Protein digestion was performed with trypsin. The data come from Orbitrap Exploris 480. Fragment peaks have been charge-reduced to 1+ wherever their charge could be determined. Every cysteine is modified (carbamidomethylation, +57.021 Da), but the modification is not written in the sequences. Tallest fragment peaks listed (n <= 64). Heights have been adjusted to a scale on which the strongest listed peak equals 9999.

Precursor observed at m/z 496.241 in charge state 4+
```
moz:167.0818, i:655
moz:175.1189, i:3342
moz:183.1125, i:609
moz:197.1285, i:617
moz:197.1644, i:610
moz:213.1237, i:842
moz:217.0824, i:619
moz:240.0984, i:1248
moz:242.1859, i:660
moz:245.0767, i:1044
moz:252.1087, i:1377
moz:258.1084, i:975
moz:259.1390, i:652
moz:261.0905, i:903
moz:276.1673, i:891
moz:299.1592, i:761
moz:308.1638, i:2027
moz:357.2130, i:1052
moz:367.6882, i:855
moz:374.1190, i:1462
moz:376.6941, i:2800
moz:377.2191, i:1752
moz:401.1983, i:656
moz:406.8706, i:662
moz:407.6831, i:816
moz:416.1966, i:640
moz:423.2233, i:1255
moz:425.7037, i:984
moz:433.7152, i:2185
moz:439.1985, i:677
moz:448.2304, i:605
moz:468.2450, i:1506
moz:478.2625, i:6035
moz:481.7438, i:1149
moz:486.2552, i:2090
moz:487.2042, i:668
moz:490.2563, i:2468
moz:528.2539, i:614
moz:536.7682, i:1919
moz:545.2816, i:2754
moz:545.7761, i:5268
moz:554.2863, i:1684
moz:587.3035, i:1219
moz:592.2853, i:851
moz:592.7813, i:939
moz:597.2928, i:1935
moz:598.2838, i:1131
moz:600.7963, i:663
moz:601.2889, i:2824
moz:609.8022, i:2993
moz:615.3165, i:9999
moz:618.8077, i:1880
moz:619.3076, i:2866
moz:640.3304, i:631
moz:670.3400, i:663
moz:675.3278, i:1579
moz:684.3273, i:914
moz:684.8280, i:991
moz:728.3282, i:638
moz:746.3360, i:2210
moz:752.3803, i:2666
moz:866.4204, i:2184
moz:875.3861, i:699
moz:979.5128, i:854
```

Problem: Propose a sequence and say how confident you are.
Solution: KLDQ[Deamidated]EMEQLNHHTTTR
Probability correct: 98%

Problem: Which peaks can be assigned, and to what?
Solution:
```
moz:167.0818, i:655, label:?
moz:175.1189, i:3342, label:y1
moz:183.1125, i:609, label:?
moz:197.1285, i:617, label:?
moz:197.1644, i:610, label:?
moz:213.1237, i:842, label:?
moz:217.0824, i:619, label:internal-DQ[Deamidated]-28
moz:240.0984, i:1248, label:internal-EQ-18
moz:242.1859, i:660, label:b2
moz:245.0767, i:1044, label:internal-DQ[Deamidated]
moz:252.1087, i:1377, label:internal-NH
moz:258.1084, i:975, label:internal-EQ
moz:259.1390, i:652, label:y2-17
moz:261.0905, i:903, label:internal-EM
moz:276.1673, i:891, label:y2
moz:299.1592, i:761, label:y5-18^2
moz:308.1638, i:2027, label:y5^2
moz:357.2130, i:1052, label:b3
moz:367.6882, i:855, label:y6-18^2
moz:374.1190, i:1462, label:internal-DQ[Deamidated]E
moz:376.6941, i:2800, label:y6^2
moz:377.2191, i:1752, label:y3
moz:401.1983, i:656, label:?
moz:406.8706, i:662, label:?
moz:407.6831, i:816, label:?
moz:416.1966, i:640, label:?
moz:423.2233, i:1255, label:?
moz:425.7037, i:984, label:?
moz:433.7152, i:2185, label:y7^2
moz:439.1985, i:677, label:?
moz:448.2304, i:605, label:?
moz:468.2450, i:1506, label:b4-18
moz:478.2625, i:6035, label:y4
moz:481.7438, i:1149, label:y8-17^2
moz:486.2552, i:2090, label:b4
moz:487.2042, i:668, label:internal-LDQ[Deamidated]E
moz:490.2563, i:2468, label:y8^2
moz:528.2539, i:614, label:?
moz:536.7682, i:1919, label:?
moz:545.2816, i:2754, label:y9-18^2
moz:545.7761, i:5268, label:y9-17^2
moz:554.2863, i:1684, label:y9^2
moz:587.3035, i:1219, label:?
moz:592.2853, i:851, label:?
moz:592.7813, i:939, label:?
moz:597.2928, i:1935, label:b5-18
moz:598.2838, i:1131, label:?
moz:600.7963, i:663, label:?
moz:601.2889, i:2824, label:?
moz:609.8022, i:2993, label:y10-18^2
moz:615.3165, i:9999, label:y5
moz:618.8077, i:1880, label:y10^2
moz:619.3076, i:2866, label:y10^2 isotope
moz:640.3304, i:631, label:?
moz:670.3400, i:663, label:?
moz:675.3278, i:1579, label:y11-18^2
moz:684.3273, i:914, label:?
moz:684.8280, i:991, label:?
moz:728.3282, i:638, label:b6-18
moz:746.3360, i:2210, label:b6
moz:752.3803, i:2666, label:y6
moz:866.4204, i:2184, label:y7
moz:875.3861, i:699, label:b7
moz:979.5128, i:854, label:y8
```

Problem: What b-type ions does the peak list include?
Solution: b2, b3, b4, b6 and b7.

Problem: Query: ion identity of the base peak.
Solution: The peak at m/z 615.3165 is the ion y5, which here means the last 5 residues (HTTTR), charge 1+.

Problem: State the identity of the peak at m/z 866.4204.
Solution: That's y7 at m/z 866.4204, in other words the last 7 residues (NHHTTTR), charge 1+.

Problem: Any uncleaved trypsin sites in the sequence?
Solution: 1 found, after K1.